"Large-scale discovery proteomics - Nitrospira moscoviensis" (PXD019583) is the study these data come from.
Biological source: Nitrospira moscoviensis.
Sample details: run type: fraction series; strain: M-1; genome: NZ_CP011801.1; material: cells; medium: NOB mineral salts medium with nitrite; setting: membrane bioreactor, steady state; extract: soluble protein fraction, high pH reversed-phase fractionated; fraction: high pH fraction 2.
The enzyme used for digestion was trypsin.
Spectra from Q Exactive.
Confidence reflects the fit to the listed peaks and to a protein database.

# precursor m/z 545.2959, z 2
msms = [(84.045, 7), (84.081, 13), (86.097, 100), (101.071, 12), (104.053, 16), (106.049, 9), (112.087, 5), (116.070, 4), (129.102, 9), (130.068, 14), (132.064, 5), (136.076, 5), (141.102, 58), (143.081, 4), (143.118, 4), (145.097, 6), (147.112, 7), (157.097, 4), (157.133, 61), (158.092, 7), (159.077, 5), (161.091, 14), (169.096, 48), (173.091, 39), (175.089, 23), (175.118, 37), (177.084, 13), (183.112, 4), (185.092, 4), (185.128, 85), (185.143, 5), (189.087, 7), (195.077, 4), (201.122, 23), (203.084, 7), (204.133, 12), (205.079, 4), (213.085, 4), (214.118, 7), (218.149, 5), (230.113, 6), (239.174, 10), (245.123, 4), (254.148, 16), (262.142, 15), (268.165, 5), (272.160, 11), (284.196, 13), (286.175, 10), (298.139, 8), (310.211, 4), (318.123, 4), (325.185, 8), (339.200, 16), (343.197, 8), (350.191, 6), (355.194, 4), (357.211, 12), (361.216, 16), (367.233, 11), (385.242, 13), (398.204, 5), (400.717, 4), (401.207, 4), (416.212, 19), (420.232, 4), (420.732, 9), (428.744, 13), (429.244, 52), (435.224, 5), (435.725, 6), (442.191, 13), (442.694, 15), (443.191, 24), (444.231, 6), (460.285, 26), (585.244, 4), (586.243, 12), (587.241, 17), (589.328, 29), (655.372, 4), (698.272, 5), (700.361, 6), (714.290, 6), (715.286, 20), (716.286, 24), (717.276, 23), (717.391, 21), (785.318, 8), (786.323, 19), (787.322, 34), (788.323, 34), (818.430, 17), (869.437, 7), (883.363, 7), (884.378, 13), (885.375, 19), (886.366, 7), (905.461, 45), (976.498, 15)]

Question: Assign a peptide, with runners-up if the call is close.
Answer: LASTQEVVSR, probability 99%

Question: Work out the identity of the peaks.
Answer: {"175.118": "y1", "361.216": "y3", "460.285": "y4", "589.328": "y5", "717.391": "y6", "818.430": "y7", "905.461": "y8", "976.498": "y9", "185.128": "b2", "272.160": "b3", "158.092": "y1-17", "245.123": "y2-17", "700.361": "y6-17", "350.191": "y6-18^2", "400.717": "y7-18^2", "401.207": "y7-17^2", "444.231": "y8-18^2", "254.148": "b3-18", "355.194": "b4-18", "157.133": "a2", "268.165": "int. VVS-18", "286.175": "int. VVS", "84.045": "immonium E-18", "86.097": "immonium L/I", "101.071": "immonium Q", "112.087": "immonium R-17"}